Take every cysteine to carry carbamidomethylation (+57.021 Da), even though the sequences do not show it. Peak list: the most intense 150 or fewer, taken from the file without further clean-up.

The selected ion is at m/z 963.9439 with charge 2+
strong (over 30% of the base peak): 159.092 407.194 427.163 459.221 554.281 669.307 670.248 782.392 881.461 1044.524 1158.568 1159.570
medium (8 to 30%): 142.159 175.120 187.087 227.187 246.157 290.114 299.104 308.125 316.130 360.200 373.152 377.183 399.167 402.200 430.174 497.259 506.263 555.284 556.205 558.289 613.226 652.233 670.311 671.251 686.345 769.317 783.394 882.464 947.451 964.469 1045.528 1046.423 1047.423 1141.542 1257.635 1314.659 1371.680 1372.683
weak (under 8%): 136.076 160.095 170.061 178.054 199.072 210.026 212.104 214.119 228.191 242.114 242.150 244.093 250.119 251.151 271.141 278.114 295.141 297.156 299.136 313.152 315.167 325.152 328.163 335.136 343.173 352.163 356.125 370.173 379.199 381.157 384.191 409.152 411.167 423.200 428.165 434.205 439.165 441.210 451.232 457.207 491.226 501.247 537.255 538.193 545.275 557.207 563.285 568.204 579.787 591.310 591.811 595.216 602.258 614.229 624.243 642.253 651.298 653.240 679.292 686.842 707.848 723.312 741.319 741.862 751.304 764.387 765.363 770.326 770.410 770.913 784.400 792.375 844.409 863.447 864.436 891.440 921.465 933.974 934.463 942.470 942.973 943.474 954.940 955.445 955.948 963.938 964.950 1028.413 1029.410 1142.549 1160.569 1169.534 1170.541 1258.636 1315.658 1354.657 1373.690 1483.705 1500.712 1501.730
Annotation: [(175.120, "y1"), (246.157, "y2"), (360.200, "y3"), (497.259, "y4"), (554.281, "y5"), (669.307, "y6"), (782.392, "y7"), (881.461, "y8"), (1044.524, "y9"), (1158.568, "y10"), (579.787, "y10++"), (1257.635, "y11"), (1314.659, "y12"), (1371.680, "y13"), (686.345, "y13++"), (1500.712, "y14"), (427.163, "b3"), (556.205, "b4"), (613.226, "b5"), (670.248, "b6"), (769.317, "b7"), (1046.423, "b9"), (343.173, "y3-NH3"), (537.255, "y5-NH3"), (651.298, "y6-H2O"), (764.387, "y7-H2O"), (765.363, "y7-NH3"), (863.447, "y8-H2O"), (864.436, "y8-NH3"), (1141.542, "y10-NH3"), (1354.657, "y13-NH3"), (1483.705, "y14-NH3"), (741.862, "y14-H2O++"), (409.152, "b3-H2O"), (538.193, "b4-H2O"), (595.216, "b5-H2O"), (652.233, "b6-H2O"), (751.304, "b7-H2O"), (1028.413, "b9-H2O"), (399.167, "a3"), (642.253, "a6"), (741.319, "a7"), (954.940, "prec-H2O++"), (963.938, "prec++"), (214.119, "int(VN)"), (244.093, "int(EGG)"), (250.119, "int(NY-CO)"), (271.141, "int(GVN)"), (278.114, "int(NY)"), (316.130, "int(EW)"), (328.163, "int(GGVN)"), (373.152, "int(WEG)"), (377.183, "int(VNY)"), (423.200, "int(IDGH)"), (430.174, "int(WEGG)"), (434.205, "int(GVNY)"), (136.076, "immonium Y"), (159.092, "immonium W"), (160.095, "immonium W iso1"), (428.165, "b3 iso1"), (555.284, "y5 iso1"), (557.207, "b4 iso1"), (614.229, "b5 iso1"), (653.240, "b6-H2O iso1"), (670.311, "y6 iso1"), (671.251, "b6 iso1"), (686.842, "y13++ iso1"), (770.326, "b7 iso1"), (783.394, "y7 iso1"), (784.400, "y7 iso2"), (882.464, "y8 iso1"), (955.445, "prec-H2O++ iso1"), (955.948, "prec-H2O++ iso2"), (1029.410, "b9-H2O iso1"), (1045.528, "y9 iso1"), (1047.423, "b9 iso1"), (1142.549, "y10-NH3 iso1"), (1159.570, "y10 iso1"), (1160.569, "y10 iso2"), (1258.636, "y11 iso1"), (1315.658, "y12 iso1"), (1372.683, "y13 iso1"), (1373.690, "y13 iso2")]
Assignment: [-17.0265]-QEWEGGVNYVIDGHNAR (0.99)
Modified residues: cyclisation to pyroglutamate on the N-terminus | Formula: C84H119N25O28 | Calculated monoisotopic mass: 1925.8656 Da | Mass error: +3.9 ppm | Explained intensity: 71% | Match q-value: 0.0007 | Protein match: Short chain amide porin (NITINOP_2921, A0A0S4KUZ2) | Location: 382-398

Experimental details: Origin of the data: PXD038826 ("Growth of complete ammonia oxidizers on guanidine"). Organism: Candidatus Nitrospira inopinata. Enzymatic digestion was performed using trypsin. Spectra were recorded on Q Exactive HF using HCD fragmentation.